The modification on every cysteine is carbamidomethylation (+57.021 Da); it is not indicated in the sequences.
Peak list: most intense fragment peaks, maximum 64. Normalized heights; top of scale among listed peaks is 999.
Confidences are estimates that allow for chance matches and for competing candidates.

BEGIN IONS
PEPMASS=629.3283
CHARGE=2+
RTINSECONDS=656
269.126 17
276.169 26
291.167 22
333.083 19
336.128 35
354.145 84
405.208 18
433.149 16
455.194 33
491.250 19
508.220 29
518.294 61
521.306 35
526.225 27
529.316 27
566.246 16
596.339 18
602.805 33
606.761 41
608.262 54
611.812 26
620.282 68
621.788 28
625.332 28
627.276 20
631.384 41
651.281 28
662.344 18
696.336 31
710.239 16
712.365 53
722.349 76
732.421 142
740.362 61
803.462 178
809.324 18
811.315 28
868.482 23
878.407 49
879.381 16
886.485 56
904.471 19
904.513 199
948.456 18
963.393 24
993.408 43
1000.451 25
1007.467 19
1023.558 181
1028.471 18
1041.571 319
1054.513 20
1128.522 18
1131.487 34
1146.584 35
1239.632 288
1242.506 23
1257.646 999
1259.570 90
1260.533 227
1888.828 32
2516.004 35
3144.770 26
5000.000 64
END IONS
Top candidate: SEHTATLVQSGK [favoured]
Peak annotations: y3 (291.167) | b3-H2O (336.128) | b3 (354.145) | b4 (455.194) | b5-H2O (508.220) | y5 (518.294) | b5 (526.225) | b6 (627.276) | y6 (631.384) | a7 (712.365) | b7-H2O (722.349) | y7 (732.421) | b7 (740.362) | y8 (803.462) | y9-H2O (886.485) | y9 (904.513) | y10-H2O (1023.558) | y10 (1041.571) | b10 (1054.513) | precursor (1257.646)

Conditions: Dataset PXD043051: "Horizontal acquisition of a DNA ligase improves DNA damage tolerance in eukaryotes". Organism of origin: Adineta vaga. Conditions of this sample: material: whole animal soluble protein extract. The protease here was trypsin. The experiment used timsTOF Pro as its mass spectrometer.